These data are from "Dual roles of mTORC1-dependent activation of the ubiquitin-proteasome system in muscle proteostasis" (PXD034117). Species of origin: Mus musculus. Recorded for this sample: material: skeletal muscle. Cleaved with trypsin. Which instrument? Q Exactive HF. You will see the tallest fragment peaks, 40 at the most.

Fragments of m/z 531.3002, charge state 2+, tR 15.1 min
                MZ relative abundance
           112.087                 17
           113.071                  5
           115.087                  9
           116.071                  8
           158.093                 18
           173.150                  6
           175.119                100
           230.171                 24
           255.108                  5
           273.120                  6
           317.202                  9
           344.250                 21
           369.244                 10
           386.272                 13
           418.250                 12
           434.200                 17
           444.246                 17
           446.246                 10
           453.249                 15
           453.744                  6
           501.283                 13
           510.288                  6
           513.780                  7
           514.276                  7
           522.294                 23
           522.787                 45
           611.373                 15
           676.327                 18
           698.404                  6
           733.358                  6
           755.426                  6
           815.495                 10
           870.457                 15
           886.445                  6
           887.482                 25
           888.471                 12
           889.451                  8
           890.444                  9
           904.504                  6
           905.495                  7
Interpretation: [TMT6plex]-RLESGDR
ID confidence: 0.70
Close rivals: another sequence or form - 0.30
Interpreted peaks:
175.119	y1
434.200	y4
676.327	y6
386.272	b1
887.482	b6
444.246	b6^2
158.093	y1-17
273.120	y2-17
611.373	b3-17
698.404	b4-17
755.426	b5-17
870.457	b6-17
522.294	precursor-18^2
522.787	precursor-17^2
112.087	immonium R-17
230.171	cleaved tag